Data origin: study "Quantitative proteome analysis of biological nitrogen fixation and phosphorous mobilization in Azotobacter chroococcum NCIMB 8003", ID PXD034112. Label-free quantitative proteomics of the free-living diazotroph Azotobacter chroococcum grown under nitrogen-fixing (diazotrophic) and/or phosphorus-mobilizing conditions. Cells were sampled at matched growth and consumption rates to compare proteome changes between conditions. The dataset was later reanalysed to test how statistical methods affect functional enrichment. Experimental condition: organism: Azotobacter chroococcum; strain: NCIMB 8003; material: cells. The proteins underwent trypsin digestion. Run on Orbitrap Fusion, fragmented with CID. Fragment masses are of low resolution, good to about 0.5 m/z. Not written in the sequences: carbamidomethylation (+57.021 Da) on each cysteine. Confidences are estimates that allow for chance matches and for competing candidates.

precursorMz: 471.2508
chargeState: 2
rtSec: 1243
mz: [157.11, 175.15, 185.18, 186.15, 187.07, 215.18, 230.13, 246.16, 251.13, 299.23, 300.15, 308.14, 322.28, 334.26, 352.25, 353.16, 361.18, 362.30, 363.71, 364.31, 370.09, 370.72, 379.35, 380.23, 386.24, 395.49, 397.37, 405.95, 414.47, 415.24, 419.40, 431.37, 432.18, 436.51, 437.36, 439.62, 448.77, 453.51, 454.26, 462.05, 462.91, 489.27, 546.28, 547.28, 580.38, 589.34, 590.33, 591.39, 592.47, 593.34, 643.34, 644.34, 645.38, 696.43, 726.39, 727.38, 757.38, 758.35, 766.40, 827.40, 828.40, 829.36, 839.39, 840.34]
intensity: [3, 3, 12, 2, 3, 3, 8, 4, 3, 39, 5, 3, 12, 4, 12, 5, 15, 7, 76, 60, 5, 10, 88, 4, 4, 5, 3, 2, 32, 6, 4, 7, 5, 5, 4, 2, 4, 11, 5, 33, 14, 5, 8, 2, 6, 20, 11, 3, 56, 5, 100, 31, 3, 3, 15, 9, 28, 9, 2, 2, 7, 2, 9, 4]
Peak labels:
175.15 y(1)
246.16 y(2)
489.27 y(5)
546.28 y(6)
643.34 y(7)
322.28 y(7) 2+
757.38 y(8)
379.35 y(8) 2+
828.40 y(9)
185.18 b(2)
299.23 b(3)
696.43 b(8)
462.05 precursor-H2O 2+
547.28 y(6) isotope
644.34 y(7) isotope
758.35 y(8) isotope
829.36 y(9) isotope
Top hit: IANPGGGEAR (prob. 99%)
Mass error: +15.3 ppm; Backbone bonds with an ion: 7 of 9; Observed mass: 940.487 Da; Order not shown by the fragments: G6-E8